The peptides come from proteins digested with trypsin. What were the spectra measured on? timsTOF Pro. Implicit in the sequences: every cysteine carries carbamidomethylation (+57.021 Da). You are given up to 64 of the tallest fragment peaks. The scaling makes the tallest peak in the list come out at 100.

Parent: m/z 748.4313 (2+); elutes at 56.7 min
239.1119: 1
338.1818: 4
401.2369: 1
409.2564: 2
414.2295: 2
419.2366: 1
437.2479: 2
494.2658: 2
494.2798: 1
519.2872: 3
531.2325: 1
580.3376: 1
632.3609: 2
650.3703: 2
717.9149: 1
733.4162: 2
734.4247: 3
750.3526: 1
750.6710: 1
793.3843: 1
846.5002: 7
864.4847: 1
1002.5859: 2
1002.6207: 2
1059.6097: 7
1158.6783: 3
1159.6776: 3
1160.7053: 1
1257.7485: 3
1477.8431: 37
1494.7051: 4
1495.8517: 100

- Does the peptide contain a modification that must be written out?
  No modification to report.

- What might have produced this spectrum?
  {"HTVVGGVLTLTSVGR": 0.99}

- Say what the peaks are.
  y5 (519.2872) | y6 (632.3609) | y7 (733.4162) | y8 (846.5002) | y10 (1002.5859) | y11 (1059.6097) | y12 (1158.6783) | y13 (1257.7485) | b2 (239.1119) | b3 (338.1818) | b4 (437.2479) | b5 (494.2658) | b9 (864.4847) | b4-H2O (419.2366) | a4 (409.2564) | prec (1495.8517) | y12 13C (1159.6776)

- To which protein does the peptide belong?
  Basement membrane-specific heparan sulfate proteoglycan core protein (LOC106592278, A0ABM3CJF6, Salmo salar), residues 254 to 268; it is shared, with other genes numbering 4.

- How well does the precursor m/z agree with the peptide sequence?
  The calculated m/z equals 748.4332; accordingly, the error equals -2.5 ppm.